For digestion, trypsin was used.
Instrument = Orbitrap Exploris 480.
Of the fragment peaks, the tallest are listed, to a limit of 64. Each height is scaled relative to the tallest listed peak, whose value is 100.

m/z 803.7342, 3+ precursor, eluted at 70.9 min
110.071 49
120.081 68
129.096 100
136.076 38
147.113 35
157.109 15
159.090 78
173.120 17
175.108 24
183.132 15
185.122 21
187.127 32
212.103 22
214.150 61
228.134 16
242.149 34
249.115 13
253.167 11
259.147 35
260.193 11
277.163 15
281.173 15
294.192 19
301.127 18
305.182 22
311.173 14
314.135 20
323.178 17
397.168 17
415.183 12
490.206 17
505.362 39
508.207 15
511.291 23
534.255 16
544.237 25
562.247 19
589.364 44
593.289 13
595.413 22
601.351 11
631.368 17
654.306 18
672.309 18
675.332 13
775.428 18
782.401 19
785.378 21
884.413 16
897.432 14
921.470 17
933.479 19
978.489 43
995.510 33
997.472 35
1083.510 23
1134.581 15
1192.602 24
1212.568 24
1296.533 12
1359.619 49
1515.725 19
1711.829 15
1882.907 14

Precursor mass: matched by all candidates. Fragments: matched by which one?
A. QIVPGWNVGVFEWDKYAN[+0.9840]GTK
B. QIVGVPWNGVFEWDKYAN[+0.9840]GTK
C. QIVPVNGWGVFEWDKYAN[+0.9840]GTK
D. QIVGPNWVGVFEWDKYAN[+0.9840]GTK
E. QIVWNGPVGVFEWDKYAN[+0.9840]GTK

E: QIVWNGPVGVFEWDKYAN[+0.9840]GTK. Totals of matched b and y ions: 11 for A, 11 for B, 11 for C, 11 for D and 13 for E.

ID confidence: fairly high, 95%
Labelled peaks: Imm-F (120.08); Imm-Y (136.08); y1 (147.11); Imm-W (159.09); b2 (242.15); y3 (305.18); internal GPVG (311.17); y6 (654.31); y7 (782.40); y8 (897.43); b17 2+ (995.51); y9 (1083.51); y10 (1212.57); y11 (1359.62); y13 (1515.73); y15 (1711.83); y17 (1882.91)